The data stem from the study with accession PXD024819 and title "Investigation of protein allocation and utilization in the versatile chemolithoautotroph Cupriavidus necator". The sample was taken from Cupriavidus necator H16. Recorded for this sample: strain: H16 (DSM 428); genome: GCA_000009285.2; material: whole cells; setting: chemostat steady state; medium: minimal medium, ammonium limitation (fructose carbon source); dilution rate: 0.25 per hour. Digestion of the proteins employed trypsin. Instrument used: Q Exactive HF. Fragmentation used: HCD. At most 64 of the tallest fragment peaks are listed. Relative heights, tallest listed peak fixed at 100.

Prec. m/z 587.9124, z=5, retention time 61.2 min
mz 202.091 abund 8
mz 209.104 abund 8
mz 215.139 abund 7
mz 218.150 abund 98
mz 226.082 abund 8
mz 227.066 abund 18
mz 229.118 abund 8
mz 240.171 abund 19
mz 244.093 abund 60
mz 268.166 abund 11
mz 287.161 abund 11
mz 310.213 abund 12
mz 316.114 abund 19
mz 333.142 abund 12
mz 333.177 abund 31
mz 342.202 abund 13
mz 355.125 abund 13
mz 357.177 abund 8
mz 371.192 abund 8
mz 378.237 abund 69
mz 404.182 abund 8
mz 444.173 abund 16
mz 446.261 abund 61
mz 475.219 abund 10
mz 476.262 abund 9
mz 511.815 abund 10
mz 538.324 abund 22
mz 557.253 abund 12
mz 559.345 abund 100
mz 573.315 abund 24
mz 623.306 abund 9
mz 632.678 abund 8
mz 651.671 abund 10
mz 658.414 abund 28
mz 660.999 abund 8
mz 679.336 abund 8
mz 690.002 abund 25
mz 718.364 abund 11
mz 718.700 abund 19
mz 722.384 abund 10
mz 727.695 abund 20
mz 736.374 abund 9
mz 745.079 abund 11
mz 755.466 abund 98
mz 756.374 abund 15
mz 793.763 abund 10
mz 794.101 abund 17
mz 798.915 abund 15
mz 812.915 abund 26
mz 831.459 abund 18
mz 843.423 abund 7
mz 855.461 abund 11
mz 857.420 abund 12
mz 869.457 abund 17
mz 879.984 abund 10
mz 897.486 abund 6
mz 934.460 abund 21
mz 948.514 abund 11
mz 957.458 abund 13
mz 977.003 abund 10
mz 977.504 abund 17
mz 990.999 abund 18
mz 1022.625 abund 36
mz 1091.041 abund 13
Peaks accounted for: {"y2": 218.15, "y3": 333.18, "y4": 446.26, "y5": 559.35, "y6": 658.41, "y7": 755.47, "y7^2": 378.24, "y10": 1022.63, "y10^2": 511.82, "y16^2": 879.98, "y17^2": 948.51, "y17^3": 632.68, "y21^3": 793.76, "y22^3": 831.46, "b3": 316.11, "b4": 444.17, "b5": 557.25, "b16^2": 957.46, "b18^3": 690.00, "b19^2": 1091.04, "b19^3": 727.70, "b12-H2O^2": 718.36, "int AH": 209.10, "int LD": 229.12, "int DQ": 244.09, "int PGI": 268.17, "int IPV": 310.21, "int ILD": 342.20, "int DQL": 357.18, "int QLE": 371.19, "int PVILD": 538.32, "y21^3+i": 794.10}
Best candidate: AEDQLEQLIHYIHDAHPGIPVILDAK
Certainty: 99%
Also possible: none in contention
PTMs: none; Precursor mass error: +0.6 ppm; Explained intensity: 68%; Backbone bonds with an ion: 13 of 25; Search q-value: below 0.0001; Protein: Orotidine 5'-phosphate decarboxylase (pyrF, Q0K6Y9)